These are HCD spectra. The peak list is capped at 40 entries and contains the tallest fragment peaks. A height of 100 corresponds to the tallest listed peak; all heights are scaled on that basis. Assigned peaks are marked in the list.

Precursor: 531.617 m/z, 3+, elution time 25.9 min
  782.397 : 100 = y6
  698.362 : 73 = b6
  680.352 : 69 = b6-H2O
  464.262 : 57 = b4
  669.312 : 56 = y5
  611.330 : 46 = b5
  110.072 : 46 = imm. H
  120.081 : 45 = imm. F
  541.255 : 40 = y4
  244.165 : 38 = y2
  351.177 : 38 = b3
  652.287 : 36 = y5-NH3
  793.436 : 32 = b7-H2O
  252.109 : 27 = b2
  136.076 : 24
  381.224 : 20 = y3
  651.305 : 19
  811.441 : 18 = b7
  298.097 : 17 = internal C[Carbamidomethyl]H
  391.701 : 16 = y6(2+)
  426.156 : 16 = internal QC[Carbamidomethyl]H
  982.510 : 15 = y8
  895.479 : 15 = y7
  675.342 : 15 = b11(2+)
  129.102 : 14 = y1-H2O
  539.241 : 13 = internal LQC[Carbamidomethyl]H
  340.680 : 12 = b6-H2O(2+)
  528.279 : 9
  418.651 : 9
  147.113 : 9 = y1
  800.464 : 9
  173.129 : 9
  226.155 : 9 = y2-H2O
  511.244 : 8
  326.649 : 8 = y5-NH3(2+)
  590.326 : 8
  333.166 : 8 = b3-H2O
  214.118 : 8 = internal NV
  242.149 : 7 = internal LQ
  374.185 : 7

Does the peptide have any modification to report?
Yes, it is modified: carbamidomethylation on C10.

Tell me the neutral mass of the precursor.
The value is 1591.829 Da, the product of (m/z − 1.00728) and 3.

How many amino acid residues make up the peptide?
Peptide length = 13 residues.

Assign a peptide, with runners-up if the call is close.
HNVLFSILQC[Carbamidomethyl]HPK
Reliability: very high
Alternative assignments: n/a